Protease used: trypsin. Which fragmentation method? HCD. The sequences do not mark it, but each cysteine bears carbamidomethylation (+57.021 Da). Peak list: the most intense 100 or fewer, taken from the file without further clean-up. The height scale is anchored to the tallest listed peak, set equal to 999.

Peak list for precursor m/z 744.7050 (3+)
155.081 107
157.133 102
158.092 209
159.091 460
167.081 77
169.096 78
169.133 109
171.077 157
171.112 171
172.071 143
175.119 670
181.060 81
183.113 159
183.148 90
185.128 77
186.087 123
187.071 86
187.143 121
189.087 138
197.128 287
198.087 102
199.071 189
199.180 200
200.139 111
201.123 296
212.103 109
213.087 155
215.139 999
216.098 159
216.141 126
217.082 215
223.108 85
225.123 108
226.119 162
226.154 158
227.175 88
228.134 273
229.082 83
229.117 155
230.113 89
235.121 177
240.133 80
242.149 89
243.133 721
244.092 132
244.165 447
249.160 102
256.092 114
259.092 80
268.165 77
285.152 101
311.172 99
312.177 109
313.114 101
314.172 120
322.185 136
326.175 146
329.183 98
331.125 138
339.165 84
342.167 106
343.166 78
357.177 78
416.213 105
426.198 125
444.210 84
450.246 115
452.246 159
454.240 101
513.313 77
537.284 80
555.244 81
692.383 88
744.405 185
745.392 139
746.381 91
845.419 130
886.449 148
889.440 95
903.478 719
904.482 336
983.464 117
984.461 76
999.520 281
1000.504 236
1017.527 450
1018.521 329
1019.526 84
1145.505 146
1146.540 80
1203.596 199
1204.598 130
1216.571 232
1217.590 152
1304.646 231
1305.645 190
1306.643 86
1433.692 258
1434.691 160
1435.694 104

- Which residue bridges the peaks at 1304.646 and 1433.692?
  That is a gap of 129.046, so it matches glutamate (E) (residue mass 129.043).

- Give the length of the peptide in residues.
  Number of residues: 19.

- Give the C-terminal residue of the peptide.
  R, that is, arginine.

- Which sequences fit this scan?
  IESEGGLIETWNPNNKQFR [99%]

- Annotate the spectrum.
  158.092 [y1-NH3], 159.091 [W immonium], 175.119 [y1], 215.139 [a2], 216.141 [a2 M+1], 225.123 [b2-H2O], 228.134 [GGL internal], 243.133 [b2], 244.092 [EGG internal], 322.185 [y2], 331.125 [SEGG internal], 357.177 [EGGL internal], 450.246 [y3], 452.246 [y7^2], 454.240 [PNNK internal], 555.244 [b6-H2O], 692.383 [y5], 886.449 [y7-NH3], 903.478 [y7], 904.482 [y7 M+1], 1000.504 [y8-NH3], 1017.527 [y8], 1203.596 [y9], 1204.598 [y9 M+1], 1304.646 [y10], 1305.645 [y10 M+1], 1306.643 [y10 M+2], 1433.692 [y11], 1434.691 [y11 M+1], 1435.694 [y11 M+2]

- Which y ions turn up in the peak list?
  y1, y2, y3, y5, y7, y8, y9, y10 and y11.